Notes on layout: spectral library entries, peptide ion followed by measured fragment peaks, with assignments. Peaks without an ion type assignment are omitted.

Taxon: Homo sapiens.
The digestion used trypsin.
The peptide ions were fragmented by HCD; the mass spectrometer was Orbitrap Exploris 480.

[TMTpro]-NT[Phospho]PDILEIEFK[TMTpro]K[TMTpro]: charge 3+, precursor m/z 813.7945
502.29,1000 b2-H3PO4 | 451.32,326 y1 | 920.56,242 y10^2+ |
781.14,203 precursor-H3PO4^3+ | 419.26,201 b1 | 305.21,199 whole tag |
1030.69,127 y3 | 1159.73,117 y4 | 1272.82,110 y5 |
714.38,102 b4-H3PO4 | 757.98,98 y7^2+ | 120.08,94 F immonium |
636.91,93 y5^2+ | 701.43,87 y6^2+ | 883.63,84 y2 |
213.09,83 internal-PD | 1069.59,83 b7-H3PO4 | 568.30,73 internal-PDILE |
1401.87,72 y6 | 925.44,70 b5 | 326.17,68 internal-PDI |
580.37,67 y4^2+ | 940.55,62 b6-H3PO4 | 946.05,58 b11-H3PO4^2+ |
515.85,57 y3^2+ | 600.27,54 b2 | 1514.95,50 y7 |
243.13,47 internal-LE | 827.46,46 b5-H3PO4 | 807.80,46 precursor-H2O^3+ |
1182.67,39 b8-H3PO4 | 1167.56,38 b7
P(correct): 99%

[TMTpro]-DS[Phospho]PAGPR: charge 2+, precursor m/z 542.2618
497.28,1000 y5 | 489.26,560 b2-H3PO4 | 493.27,556 precursor-H3PO4^2+ |
175.12,394 y1 | 272.17,201 y2 | 420.24,152 b1 |
566.31,142 y6-H3PO4 | 480.26,102 y5-NH3 | 112.09,102 R-NH3 immonium |
158.09,97 y1-NH3 | 383.20,91 y4-NH3 | 305.21,86 whole tag |
400.23,66 y4 | 255.14,52 y2-NH3 | 329.19,49 y3 |
586.32,43 b3-H3PO4
P(correct): 99%

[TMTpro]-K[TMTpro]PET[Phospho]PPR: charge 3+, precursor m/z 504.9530
369.22,1000 y3 | 472.29,605 precursor-H3PO4^3+ | 523.83,499 b4-H3PO4^2+ |
175.12,435 y1 | 369.26,259 b1^2+ | 678.36,237 y6-H3PO4 |
305.21,121 whole tag | 482.31,114 b3^2+ | 452.26,92 y4-H3PO4 |
352.20,92 y3-NH3 | 351.21,88 y3-H2O | 272.17,80 y2 |
255.15,60 y2-NH3 | 112.09,60 R-NH3 immonium
P(correct): 99%

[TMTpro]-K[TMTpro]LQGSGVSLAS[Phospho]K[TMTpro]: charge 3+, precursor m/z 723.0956
690.44,1000 precursor-H3PO4^3+ | 451.32,719 y1 | 305.21,625 whole tag |
591.38,493 y3-H3PO4 | 590.37,465 b6^2+ | 791.49,442 y5-H3PO4 |
683.42,425 b8^2+ | 639.91,370 b7^2+ | 674.42,225 b8-H2O^2+ |
520.34,223 y2-H3PO4 | 489.84,198 b3^2+ | 704.46,186 y4-H3PO4 |
1091.65,177 y9-H3PO4 | 947.58,163 y7-H3PO4 | 737.52,148 b1 |
1332.78,137 y11-H3PO4 | 369.26,135 b1^2+ | 425.80,132 b2^2+ |
561.86,127 b5^2+ | 739.97,123 b9^2+
P(correct): 99%